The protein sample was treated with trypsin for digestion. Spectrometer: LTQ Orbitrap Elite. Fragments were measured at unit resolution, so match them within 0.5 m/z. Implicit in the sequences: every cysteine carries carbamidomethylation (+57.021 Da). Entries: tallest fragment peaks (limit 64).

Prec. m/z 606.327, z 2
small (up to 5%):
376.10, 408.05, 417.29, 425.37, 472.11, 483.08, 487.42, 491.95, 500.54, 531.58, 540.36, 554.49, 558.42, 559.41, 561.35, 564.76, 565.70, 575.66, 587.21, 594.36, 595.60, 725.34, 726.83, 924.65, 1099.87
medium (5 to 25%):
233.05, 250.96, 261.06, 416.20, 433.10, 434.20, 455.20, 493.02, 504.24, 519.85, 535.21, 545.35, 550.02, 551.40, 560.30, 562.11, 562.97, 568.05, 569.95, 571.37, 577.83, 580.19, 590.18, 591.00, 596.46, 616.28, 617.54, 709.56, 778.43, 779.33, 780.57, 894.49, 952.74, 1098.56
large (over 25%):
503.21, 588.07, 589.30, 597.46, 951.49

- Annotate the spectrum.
  y(4) 416.20
y(5) 503.21
y(6) 616.28
y(7) 779.33
y(8) 894.49
y(9) 951.49
y(10) 1098.56
y(10)(2+) 550.02
b(2) 261.06
b(4) 433.10
b(5) 596.46
b(7)-H2O 778.43
a(2) 233.05
precursor-H2O(2+) 597.46
y(4)+i 417.29
y(5)+i 504.24

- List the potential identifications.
  IFGDYLSGALR (99%)

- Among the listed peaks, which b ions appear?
  b2, b4 and b5.

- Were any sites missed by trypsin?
  No.

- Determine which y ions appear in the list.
  y4, y5, y6, y7, y8, y9 and y10.

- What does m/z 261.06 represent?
  The signal at m/z 261.06 corresponds to b(2), namely the first 2 residues (IF), charge 1+.